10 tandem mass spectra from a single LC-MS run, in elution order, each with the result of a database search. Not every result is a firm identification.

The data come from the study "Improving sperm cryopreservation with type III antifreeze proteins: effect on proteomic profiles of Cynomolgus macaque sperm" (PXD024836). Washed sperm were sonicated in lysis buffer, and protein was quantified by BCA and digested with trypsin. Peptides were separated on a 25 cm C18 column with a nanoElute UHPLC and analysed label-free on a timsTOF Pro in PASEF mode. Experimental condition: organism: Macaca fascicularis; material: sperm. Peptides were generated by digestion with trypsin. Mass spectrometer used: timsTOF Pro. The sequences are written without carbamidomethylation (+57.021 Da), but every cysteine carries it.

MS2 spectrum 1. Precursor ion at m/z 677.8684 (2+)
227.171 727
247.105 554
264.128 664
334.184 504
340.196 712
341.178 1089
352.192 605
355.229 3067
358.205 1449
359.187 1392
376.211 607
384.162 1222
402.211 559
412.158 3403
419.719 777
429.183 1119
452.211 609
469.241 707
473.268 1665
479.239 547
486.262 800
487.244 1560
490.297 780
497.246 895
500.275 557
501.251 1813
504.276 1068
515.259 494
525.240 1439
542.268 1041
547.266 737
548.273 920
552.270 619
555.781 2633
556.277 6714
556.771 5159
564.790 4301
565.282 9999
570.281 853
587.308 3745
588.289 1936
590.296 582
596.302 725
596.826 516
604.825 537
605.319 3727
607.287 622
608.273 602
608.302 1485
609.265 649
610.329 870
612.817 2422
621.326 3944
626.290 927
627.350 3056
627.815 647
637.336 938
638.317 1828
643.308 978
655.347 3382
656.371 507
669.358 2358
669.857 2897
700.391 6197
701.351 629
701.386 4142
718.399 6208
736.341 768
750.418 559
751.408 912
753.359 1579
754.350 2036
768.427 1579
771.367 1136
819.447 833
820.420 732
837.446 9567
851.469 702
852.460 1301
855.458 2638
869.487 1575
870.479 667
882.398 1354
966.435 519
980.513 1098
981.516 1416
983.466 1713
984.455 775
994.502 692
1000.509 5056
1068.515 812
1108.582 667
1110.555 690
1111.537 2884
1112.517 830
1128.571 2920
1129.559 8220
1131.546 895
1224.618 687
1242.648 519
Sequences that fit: {"LIQYHLTQQT[Dehydrated]K": 0.65, "LIQYHLT[Dehydrated]QQTK": 0.20}
Ion assignments (best match): 227.171 [b2] | 334.184 [int HLT-H2O] | 340.196 [y3-H2O] | 341.178 [y3-NH3] | 352.192 [int HLT] | 355.229 [b3] | 358.205 [y3] | 376.211 [b6-NH3++] | 429.183 [int QYH] | 469.241 [y4-NH3] | 486.262 [y4] | 500.275 [b4-H2O] | 515.259 [int YHLT] | 542.268 [int IQYH] | 555.781 [y9-H2O++] | 556.277 [y9-NH3++] | 564.790 [y9++] | 570.281 [y5-NH3] | 587.308 [y5] | 596.302 [b10-NH3++] | 604.825 [b10++] | 612.817 [y10-NH3++] | 621.326 [y10++] | 627.350 [a5] | 637.336 [b5-H2O] | 638.317 [b5-NH3] | 655.347 [b5] | 669.358 [precursor-NH3++] | 669.857 [precursor-NH3++ isotope] | 700.391 [y6] | 750.418 [b6-H2O] | 751.408 [b6-NH3] | 768.427 [b6] | 819.447 [y7-H2O] | 820.420 [y7-NH3] | 837.446 [y7] | 851.469 [b7-H2O] | 852.460 [b7-NH3] | 869.487 [b7] | 980.513 [b8-NH3] | 983.466 [y8-NH3] | 1000.509 [y8] | 1108.582 [b9-NH3] | 1110.555 [y9-H2O] | 1111.537 [y9-NH3] | 1128.571 [y9] | 1224.618 [y10-NH3]

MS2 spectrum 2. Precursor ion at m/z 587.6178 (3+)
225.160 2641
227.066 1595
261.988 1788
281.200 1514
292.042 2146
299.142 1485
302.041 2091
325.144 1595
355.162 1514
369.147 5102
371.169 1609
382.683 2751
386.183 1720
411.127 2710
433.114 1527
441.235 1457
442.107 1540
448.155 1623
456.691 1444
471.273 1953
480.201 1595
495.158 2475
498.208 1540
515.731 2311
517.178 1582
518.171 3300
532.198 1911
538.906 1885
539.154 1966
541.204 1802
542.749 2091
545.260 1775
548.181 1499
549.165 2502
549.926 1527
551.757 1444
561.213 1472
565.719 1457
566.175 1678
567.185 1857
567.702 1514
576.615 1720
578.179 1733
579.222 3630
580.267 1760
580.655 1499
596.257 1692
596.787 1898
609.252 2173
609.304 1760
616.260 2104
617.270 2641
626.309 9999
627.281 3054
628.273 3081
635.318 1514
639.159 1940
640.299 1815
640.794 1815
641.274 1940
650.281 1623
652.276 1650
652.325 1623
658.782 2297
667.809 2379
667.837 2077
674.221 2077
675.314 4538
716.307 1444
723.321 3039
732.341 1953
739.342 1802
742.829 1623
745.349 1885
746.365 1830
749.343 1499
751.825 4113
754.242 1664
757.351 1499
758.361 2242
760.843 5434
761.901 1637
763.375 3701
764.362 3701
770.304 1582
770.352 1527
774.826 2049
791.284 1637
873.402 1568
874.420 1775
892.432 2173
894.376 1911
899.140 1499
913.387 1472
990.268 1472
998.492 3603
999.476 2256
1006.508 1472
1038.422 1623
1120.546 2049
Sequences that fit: {"LKGET[Dehydrated]MDLQHGSSFTK": 0.15, "LKGETMD[Dehydrated]LQHGSSFTK": 0.10, "LKGE[Dehydrated]TMDLQHGSSFTK": 0.05}
Ion assignments (best match): 225.160 [b2-NH3] | 281.200 [b3-H2O] | 369.147 [int HGSS] | 549.926 [y15+++] | 551.757 [y10-NH3++] | 596.787 [b11++] | 617.270 [y11-NH3++] | 626.309 [y6] | 640.299 [b12++] | 675.314 [b13-NH3++] | 723.321 [y13-NH3++] | 739.342 [b7-H2O] | 745.349 [y7-H2O] | 751.825 [y14-NH3++] | 757.351 [b7] | 763.375 [y7] | 998.492 [b9]

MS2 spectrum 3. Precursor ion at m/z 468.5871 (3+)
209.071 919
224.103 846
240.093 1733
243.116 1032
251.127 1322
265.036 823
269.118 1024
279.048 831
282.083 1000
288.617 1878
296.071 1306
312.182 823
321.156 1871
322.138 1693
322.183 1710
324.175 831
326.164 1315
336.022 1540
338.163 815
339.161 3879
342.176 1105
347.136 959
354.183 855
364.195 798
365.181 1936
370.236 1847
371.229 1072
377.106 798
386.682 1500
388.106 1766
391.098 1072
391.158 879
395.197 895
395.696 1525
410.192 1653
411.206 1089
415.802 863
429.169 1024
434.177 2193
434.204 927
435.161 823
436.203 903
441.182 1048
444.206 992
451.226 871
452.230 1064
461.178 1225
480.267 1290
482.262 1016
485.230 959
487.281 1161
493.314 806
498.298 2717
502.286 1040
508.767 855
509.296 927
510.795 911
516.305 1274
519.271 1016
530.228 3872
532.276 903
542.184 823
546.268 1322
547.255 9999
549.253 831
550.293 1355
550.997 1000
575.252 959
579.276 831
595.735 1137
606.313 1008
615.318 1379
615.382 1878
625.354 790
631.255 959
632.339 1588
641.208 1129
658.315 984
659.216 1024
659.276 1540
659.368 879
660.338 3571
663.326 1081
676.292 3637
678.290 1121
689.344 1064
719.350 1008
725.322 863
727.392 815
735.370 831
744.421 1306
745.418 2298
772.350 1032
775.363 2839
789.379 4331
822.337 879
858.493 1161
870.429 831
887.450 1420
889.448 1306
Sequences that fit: {"LN[Ammonia-loss]QAHLEVQQLK": 0.35, "LNQ[Ammonia-loss]AHLEVQQLK": 0.25}
Ion assignments (best match): 321.156 [b3-H2O] | 322.138 [b3-NH3] | 322.183 [int AHL] | 339.161 [b3] | 364.195 [y6-NH3++] | 371.229 [y3-NH3] | 386.682 [b7-NH3++] | 395.197 [b7++] | 410.192 [b4] | 451.226 [int AHLE] | 485.230 [int EVQQ] | 498.298 [y4-H2O] | 508.767 [b9++] | 516.305 [y4] | 530.228 [b5-NH3] | 547.255 [b5] | 615.382 [y5] | 660.338 [b6] | 727.392 [y6-NH3] | 744.421 [y6] | 772.350 [b7-NH3] | 789.379 [b7] | 870.429 [b8-H2O]

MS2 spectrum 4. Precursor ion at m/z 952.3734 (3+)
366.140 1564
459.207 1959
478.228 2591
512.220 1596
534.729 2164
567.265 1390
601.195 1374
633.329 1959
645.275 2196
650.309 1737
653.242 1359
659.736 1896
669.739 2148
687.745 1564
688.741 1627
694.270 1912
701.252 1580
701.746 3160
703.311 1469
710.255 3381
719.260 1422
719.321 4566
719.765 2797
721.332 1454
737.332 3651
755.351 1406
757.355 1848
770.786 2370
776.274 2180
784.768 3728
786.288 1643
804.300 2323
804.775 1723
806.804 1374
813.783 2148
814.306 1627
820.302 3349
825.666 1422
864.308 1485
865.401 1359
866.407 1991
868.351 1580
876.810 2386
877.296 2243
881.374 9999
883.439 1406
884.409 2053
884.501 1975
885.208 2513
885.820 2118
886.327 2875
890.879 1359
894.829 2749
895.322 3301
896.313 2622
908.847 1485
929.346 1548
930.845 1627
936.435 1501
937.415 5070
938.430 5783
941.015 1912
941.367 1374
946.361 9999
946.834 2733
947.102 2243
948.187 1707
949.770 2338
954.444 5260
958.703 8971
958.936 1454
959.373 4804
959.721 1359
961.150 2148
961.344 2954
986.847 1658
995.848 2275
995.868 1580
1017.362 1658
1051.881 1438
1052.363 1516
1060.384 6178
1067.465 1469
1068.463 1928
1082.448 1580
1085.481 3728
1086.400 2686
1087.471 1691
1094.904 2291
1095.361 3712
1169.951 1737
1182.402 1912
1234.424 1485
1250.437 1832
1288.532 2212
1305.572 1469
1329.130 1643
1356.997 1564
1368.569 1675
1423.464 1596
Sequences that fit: {"GKDTCEEDCPGS[Dehydrated]TMGYMAQSTQYEK": 0.25, "GKDTCEEDCPGST[Dehydrated]MGYMAQSTQYEK": 0.15}
Ion assignments (best match): 534.729 [y9-NH3++] | 567.265 [y4] | 650.309 [y5-H2O] | 659.736 [b12++] | 701.252 [b13-H2O++] | 701.746 [b13-NH3++] | 710.255 [b13++] | 737.332 [y6-H2O] | 755.351 [y6] | 804.300 [b15++] | 820.302 [b7] | 865.401 [y7-H2O] | 876.810 [b16-H2O++] | 877.296 [b16-NH3++] | 885.820 [b16++] | 886.327 [b16++ isotope] | 936.435 [y8-H2O] | 937.415 [y8-NH3] | 946.361 [precursor-H2O+++] | 954.444 [y8] | 986.847 [b18++] | 1067.465 [y9-H2O] | 1068.463 [y9-NH3] | 1085.481 [y9] | 1095.361 [b9] | 1288.532 [y11-NH3] | 1305.572 [y11]

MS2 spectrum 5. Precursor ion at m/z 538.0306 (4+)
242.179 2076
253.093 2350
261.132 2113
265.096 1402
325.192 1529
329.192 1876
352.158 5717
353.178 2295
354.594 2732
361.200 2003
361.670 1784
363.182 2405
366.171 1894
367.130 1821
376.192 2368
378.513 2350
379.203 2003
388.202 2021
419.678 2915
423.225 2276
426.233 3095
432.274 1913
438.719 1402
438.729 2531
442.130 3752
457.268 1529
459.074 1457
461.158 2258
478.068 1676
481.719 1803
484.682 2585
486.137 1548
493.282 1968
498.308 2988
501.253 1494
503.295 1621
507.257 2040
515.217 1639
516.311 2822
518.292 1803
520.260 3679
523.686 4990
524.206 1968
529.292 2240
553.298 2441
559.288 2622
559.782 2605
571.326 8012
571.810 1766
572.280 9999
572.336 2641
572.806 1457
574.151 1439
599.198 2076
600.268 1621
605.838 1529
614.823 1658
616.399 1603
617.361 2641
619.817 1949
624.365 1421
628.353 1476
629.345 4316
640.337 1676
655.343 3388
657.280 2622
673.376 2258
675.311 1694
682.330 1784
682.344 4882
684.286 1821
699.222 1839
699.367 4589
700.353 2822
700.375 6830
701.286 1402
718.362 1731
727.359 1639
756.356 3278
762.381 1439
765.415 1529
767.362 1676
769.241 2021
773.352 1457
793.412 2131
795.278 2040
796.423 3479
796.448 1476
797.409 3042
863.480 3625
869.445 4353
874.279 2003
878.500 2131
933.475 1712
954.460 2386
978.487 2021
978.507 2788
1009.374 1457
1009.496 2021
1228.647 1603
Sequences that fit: {"DHVYLQLHHLPPEQLAT[Dehydrated]R": 0.80}
Ion assignments: 253.093 [b2] | 329.192 [y3] | 352.158 [b3] | 379.203 [int QLH] | 438.729 [y8-NH3++] | 515.217 [b4] | 518.292 [int YLQL] | 553.298 [y5-NH3] | 572.280 [b9++] | 619.817 [b10-H2O++] | 682.344 [y6-NH3] | 699.367 [y6] | 756.356 [b6] | 796.423 [y7] | 869.445 [b7]

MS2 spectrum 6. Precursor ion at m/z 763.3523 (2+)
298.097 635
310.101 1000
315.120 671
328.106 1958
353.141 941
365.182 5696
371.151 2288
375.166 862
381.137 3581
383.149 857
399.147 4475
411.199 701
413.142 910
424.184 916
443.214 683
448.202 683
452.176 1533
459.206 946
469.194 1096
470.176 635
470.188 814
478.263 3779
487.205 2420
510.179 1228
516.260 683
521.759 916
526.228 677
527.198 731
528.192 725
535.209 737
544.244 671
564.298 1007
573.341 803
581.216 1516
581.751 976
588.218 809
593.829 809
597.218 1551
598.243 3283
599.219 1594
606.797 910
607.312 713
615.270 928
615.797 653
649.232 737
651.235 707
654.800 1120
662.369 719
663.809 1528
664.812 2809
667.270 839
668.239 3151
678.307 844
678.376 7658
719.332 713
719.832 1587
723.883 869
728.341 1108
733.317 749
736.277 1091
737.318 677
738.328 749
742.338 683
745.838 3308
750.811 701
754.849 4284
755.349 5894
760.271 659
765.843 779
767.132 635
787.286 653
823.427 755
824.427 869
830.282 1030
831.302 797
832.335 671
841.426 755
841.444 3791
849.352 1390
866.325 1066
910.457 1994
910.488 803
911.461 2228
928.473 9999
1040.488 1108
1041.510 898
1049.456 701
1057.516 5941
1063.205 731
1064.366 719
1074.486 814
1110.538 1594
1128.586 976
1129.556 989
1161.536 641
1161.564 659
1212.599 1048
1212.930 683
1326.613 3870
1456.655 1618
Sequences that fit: {"AQDT[Dehydrated]AESYSLISMK": 0.50, "AQD[Dehydrated]TAESYSLISMK": 0.20, "AQDTAE[Dehydrated]SYSLISMK": 0.10}
Ion assignments (best match): 298.097 [b3-NH3] | 365.182 [y3] | 371.151 [int T[Dehydrated]AES] | 381.137 [b4-NH3] | 399.147 [int DT[Dehydrated]AE] | 452.176 [b5-NH3] | 469.194 [b5] | 478.263 [y4] | 573.341 [y5-H2O] | 581.216 [b6-NH3] | 598.243 [b6] | 654.800 [y12-H2O++] | 663.809 [y12++] | 667.270 [b7-H2O] | 668.239 [b7-NH3] | 678.376 [y6] | 719.332 [y13-NH3++] | 754.849 [precursor-NH3++] | 755.349 [precursor-NH3++ isotope] | 823.427 [y7-H2O] | 824.427 [y7-NH3] | 831.302 [b8-NH3] | 841.444 [y7] | 910.457 [y8-H2O] | 911.461 [y8-H2O isotope] | 928.473 [y8] | 1040.488 [y9-NH3] | 1057.516 [y9] | 1110.538 [y10-H2O] | 1161.536 [b11] | 1326.613 [y12]

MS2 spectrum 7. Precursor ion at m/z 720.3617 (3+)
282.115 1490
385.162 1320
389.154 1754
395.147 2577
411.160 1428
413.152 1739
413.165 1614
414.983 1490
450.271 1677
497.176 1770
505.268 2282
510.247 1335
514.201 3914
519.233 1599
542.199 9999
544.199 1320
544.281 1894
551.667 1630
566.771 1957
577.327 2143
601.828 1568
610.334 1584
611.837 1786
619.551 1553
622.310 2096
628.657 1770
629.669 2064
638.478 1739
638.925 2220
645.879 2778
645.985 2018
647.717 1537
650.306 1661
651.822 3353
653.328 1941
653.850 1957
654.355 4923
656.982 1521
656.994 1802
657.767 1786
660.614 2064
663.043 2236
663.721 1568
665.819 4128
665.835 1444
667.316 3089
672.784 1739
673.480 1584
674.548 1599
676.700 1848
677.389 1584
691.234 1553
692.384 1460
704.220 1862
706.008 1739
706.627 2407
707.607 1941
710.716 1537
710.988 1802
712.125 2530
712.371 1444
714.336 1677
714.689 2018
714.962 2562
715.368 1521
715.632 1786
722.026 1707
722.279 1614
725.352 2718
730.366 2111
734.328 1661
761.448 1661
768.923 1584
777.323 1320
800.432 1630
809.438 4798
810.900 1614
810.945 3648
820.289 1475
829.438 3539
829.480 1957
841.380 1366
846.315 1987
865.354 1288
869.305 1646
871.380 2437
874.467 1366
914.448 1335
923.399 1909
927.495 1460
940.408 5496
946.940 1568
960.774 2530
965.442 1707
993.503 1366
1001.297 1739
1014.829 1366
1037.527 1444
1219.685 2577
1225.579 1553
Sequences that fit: {"MGSHEPTISPLT[Dehydrated]PVSVSPANR": 0.35}
Ion assignments: 282.115 [int GSH] | 385.162 [a4] | 395.147 [b4-H2O] | 411.160 [int GSHE] | 413.165 [b4] | 505.268 [y10++] | 514.201 [a5] | 519.233 [b10++] | 542.199 [b5] | 544.281 [y5] | 566.771 [b11-H2O++] | 577.327 [int PLT[Dehydrated]PVS] | 601.828 [y12-NH3++] | 610.334 [y12++] | 653.850 [y13++] | 665.819 [b13++] | 712.371 [y7-H2O] | 714.689 [precursor-NH3+++] | 715.368 [b14++] | 722.279 [b7-H2O] | 730.366 [y7] | 800.432 [y16-H2O++] | 809.438 [y16++] | 829.438 [y8] | 940.408 [b9] | 1219.685 [y12]

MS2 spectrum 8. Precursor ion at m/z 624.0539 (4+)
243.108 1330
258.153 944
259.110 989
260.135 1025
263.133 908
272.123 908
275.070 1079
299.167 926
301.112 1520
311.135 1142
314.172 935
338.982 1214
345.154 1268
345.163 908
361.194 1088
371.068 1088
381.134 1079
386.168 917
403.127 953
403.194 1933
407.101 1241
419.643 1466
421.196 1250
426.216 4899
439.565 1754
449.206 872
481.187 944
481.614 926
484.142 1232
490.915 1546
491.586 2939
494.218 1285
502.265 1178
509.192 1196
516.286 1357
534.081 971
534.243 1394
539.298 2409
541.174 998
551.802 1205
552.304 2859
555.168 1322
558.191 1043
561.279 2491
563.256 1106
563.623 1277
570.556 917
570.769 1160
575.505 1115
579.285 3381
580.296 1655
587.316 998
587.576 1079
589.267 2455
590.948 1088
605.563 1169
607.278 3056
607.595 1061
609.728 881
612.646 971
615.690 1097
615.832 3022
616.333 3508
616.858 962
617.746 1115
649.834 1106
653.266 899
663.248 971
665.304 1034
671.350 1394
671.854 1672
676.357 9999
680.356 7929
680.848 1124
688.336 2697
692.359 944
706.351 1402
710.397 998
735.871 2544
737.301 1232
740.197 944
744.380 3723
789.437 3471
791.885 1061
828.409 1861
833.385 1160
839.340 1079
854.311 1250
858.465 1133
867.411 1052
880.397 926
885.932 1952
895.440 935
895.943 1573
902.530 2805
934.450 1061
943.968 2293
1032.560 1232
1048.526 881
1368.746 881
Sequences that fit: {"YVGTWVN[Deamidated]GQQEGAAELIHLNHR": 0.90, "YVGTWVNGQ[Deamidated]QEGAAELIHLNHR": 0.05}
Mass error: -13.3 ppm | Share of listed intensity explained: 46%
Ion assignments (best match): 263.133 [b2] | 272.123 [int VN[Deamidated]G] | 301.112 [int N[Deamidated]GQ] | 345.154 [int GTW] | 403.194 [b4-H2O] | 426.216 [y3] | 516.286 [y8++] | 539.298 [y4] | 551.802 [y9++] | 579.285 [a5] | 587.316 [y10++] | 589.267 [b5-H2O] | 607.278 [b5] | 615.832 [y11++] | 616.333 [y11++ isotope] | 671.350 [y12-H2O++] | 671.854 [y12-H2O++ isotope] | 676.357 [y5] | 680.356 [y12++] | 688.336 [b6-H2O] | 706.351 [b6] | 735.871 [y13-NH3++] | 744.380 [y13++] | 789.437 [y6] | 828.409 [y15-NH3++] | 902.530 [y7] | 943.968 [y17++]

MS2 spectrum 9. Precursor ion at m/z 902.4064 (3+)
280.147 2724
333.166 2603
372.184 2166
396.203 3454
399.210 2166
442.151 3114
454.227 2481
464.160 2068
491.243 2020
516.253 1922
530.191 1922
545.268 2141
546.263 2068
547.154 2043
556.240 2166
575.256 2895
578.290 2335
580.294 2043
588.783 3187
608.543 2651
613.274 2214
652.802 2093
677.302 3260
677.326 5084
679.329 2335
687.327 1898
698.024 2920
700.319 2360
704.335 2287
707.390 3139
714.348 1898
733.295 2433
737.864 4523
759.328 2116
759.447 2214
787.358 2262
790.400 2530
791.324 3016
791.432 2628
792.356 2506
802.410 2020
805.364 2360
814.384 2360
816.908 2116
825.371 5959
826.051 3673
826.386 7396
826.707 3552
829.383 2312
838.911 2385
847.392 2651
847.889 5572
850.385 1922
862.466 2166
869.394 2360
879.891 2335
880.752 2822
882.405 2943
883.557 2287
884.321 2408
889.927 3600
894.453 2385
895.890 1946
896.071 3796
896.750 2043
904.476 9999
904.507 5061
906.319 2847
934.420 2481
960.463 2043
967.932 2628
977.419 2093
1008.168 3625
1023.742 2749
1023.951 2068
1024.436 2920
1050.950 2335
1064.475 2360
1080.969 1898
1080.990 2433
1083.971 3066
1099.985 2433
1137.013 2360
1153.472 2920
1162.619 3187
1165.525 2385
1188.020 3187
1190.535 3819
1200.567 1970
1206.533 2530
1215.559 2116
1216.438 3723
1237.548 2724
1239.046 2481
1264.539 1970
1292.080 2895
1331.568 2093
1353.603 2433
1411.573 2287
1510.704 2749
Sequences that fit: {"MVVSQIDGHMSGQM[Oxidation]VEHLMNSVMK picked at isotope +1": 0.25, "MVVSQIDGHM[Oxidation]SGQMVEHLMNSVMK picked at isotope +1": 0.10}
Ion assignments (best match): 399.210 [b4-H2O] | 545.268 [b5] | 578.290 [y5] | 613.274 [b12-NH3++] | 677.302 [b13-NH3++] | 759.328 [b14++] | 825.371 [y22+++] | 869.394 [y15++] | 896.071 [precursor-H2O+++] | 1023.951 [y18++] | 1188.020 [y21++] | 1237.548 [y22++] | 1353.603 [b13-NH3]

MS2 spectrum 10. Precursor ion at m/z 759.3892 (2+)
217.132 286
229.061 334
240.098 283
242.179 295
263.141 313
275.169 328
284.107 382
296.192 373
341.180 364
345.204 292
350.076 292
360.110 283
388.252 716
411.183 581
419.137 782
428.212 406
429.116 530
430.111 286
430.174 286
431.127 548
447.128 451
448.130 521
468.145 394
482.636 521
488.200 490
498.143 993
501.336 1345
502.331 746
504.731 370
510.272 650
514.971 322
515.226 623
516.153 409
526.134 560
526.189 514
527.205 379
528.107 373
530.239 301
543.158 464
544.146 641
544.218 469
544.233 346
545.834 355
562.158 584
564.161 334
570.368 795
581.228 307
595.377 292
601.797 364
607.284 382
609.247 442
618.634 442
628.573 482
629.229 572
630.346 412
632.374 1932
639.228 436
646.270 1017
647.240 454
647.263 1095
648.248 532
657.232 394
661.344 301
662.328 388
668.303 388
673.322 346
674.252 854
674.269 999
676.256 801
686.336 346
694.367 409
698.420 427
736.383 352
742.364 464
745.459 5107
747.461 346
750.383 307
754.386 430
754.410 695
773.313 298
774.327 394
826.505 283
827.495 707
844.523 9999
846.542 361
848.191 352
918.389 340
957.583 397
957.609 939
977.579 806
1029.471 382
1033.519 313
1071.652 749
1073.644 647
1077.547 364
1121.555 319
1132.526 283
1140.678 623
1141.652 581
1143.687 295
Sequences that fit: {"MD[Dehydrated]MSNIVLMLIQK": 0.60, "MDMS[Dehydrated]NIVLMLIQK": 0.25}
Ion assignments (best match): 229.061 [b2] | 275.169 [y2] | 388.252 [y3] | 419.137 [a4] | 447.128 [b4] | 501.336 [y4] | 543.158 [b5-H2O] | 544.146 [b5-NH3] | 632.374 [y5] | 657.232 [b6-NH3] | 674.252 [b6] | 745.459 [y6] | 750.383 [precursor-H2O++] | 827.495 [y7-NH3] | 844.523 [y7] | 957.609 [y8] | 1071.652 [y9] | 1140.678 [y10-H2O] | 1141.652 [y10-NH3]